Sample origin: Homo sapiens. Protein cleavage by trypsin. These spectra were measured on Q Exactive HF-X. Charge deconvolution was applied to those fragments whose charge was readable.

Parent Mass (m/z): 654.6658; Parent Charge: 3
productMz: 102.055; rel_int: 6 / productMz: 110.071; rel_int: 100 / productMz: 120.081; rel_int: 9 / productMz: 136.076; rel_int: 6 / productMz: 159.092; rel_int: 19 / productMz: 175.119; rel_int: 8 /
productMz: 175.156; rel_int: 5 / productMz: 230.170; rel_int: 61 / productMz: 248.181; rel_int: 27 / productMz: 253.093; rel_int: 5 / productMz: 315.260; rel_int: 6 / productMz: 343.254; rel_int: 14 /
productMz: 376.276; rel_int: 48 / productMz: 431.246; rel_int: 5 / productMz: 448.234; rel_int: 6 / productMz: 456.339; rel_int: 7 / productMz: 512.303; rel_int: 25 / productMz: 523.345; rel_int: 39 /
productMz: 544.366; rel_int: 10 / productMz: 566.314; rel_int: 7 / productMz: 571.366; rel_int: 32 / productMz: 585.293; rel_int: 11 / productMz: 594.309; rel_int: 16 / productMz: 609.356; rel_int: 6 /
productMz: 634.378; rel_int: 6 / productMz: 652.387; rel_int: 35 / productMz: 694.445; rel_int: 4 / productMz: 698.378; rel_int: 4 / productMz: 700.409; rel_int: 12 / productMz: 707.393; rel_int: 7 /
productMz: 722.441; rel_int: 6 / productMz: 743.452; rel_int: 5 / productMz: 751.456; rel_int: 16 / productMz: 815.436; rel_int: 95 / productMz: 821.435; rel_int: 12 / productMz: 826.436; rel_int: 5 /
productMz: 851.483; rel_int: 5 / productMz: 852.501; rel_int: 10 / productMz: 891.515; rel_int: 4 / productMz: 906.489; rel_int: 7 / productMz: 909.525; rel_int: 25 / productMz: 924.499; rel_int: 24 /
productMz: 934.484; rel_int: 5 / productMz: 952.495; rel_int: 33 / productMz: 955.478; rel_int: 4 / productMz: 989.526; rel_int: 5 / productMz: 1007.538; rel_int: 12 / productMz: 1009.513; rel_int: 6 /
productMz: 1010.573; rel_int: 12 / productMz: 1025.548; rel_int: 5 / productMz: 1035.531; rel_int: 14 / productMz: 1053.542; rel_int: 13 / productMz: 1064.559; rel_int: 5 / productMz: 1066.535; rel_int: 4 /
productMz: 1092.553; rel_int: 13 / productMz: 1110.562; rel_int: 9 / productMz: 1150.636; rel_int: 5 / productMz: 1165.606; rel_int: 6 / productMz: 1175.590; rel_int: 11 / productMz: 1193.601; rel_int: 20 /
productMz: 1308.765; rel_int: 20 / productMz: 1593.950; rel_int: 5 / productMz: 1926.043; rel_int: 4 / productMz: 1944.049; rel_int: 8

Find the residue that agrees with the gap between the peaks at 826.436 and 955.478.
Spacing 129.042 -> glutamate (E), residue mass 129.043.

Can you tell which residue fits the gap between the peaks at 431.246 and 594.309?
Measured gap 163.063 versus residue mass 163.063: a match to tyrosine (Y).

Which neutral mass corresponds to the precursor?
The expression (m/z − 1.00728) × 3 evaluates to 1960.976 Da.

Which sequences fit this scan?
1. (+229.16)-GSGYLNWEQLHAAMR [99%]

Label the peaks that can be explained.
imm E: 102.06
imm H: 110.07
imm Y: 136.08
imm W: 159.09
y1: 175.12
whole tag: 230.17
b3: 431.25
y4: 448.23
a4: 566.31
y5: 585.29
b4: 594.31
y6: 698.38
b5: 707.39
b6: 821.44
y7: 826.44
y8: 955.48

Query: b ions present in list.
b3, b4, b5 and b6.